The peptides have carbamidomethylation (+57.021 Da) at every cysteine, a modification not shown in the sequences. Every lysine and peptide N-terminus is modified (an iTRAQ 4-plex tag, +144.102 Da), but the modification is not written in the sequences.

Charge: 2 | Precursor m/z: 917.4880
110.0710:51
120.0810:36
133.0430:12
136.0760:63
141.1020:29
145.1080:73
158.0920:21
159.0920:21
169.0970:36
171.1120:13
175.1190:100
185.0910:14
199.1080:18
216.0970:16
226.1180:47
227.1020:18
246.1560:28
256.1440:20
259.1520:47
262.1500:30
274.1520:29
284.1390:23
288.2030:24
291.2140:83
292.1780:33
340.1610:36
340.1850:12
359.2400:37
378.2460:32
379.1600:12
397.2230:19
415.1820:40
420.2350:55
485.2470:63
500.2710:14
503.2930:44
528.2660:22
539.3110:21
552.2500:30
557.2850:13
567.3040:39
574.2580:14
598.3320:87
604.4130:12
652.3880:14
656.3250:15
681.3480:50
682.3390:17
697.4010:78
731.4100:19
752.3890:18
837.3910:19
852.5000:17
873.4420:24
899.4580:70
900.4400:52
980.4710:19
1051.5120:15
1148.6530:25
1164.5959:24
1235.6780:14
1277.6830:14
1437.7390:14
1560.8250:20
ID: EPWLLASQYQDAIR
How sure: confident, 99%
Alternatives: none found
Theoretical neutral mass: 1832.9543 Da
Matched intensity: 26%
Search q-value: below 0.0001
From protein: Neutral alpha-glucosidase AB (Ganab, Q8BHN3)
Neutral mass: 1832.961 Da
Order not fixed by the main ion series: P2-W3, S7-D11
Peaks accounted for:
imm Y	136.0760
intact tag	145.1080
y1-NH3	158.0920
imm W	159.0920
y1	175.1190
a1	246.1560
b1	274.1520
y2	288.2030
y3	359.2400
internal-SQY	379.1600
internal-PWL	397.2230
b3	557.2850
y8	980.4710
y9	1051.5120
y10	1164.5959
y11	1277.6830
y13	1560.8250

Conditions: This one is from Mus musculus. The sample: material: sperm; itraq mix: Cmtm4 knockout and wild type. The protease here was trypsin. The instrument in this experiment was Q Exactive.